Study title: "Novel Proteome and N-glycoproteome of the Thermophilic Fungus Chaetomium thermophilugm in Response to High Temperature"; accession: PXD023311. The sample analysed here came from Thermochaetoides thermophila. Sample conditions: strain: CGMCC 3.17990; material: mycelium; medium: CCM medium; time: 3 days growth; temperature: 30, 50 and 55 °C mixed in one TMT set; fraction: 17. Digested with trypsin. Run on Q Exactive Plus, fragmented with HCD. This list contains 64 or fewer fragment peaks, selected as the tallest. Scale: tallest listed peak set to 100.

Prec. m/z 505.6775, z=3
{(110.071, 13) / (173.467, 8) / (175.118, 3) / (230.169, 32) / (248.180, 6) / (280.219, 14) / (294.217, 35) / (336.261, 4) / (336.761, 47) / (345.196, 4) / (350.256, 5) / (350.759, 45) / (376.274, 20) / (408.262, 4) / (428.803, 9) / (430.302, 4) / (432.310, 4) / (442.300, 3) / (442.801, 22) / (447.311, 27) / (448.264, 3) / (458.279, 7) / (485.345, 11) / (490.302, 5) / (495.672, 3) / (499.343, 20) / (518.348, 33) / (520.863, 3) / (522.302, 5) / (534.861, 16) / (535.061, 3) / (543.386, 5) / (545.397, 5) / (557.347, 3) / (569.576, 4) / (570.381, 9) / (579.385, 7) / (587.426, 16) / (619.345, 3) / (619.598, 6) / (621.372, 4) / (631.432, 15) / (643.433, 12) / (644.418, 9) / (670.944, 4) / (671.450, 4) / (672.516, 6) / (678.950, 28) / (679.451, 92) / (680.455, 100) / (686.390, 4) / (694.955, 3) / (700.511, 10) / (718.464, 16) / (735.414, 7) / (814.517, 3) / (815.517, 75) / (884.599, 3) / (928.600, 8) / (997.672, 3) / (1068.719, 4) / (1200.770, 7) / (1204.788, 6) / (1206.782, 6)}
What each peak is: y1 +K(tmt) 376.274, y2 +A 447.311, y3 +A 518.348, y4 +L 631.432, y5 +S 718.464, y6 +P 815.517, y6^2 408.262, y7 +I 928.600, b1 +(tmt)-K(tmt) 587.426, b1^2 294.217, b2 +I 700.511, b2^2 350.759, b4 +PS 884.599, b4^2 442.801, b5 +L 997.672, b5^2 499.343, b6 +A 1068.719, b6^2 534.861, b7^2 +A 570.381, a2 672.516, tag ion 230.169
Peptide call: (tmt)-K(tmt)IPSLAAK(tmt)
Confidence: 0.99
Not ruled out: n/a
Modified residues: a TMT 6/10/11-plex tag on the N-terminus, a TMT 6/10/11-plex tag on K1 and a TMT 6/10/11-plex tag on K8 | Theoretical neutral mass: 1514.0164 Da | Error: -3.8 ppm | Matched intensity: 46% | Backbone bonds with an ion: 7 of 7 | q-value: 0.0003 | Organism: Chaetomium thermophilum | Precursor neutral mass: 1514.011 Da | Order not shown by the fragments: none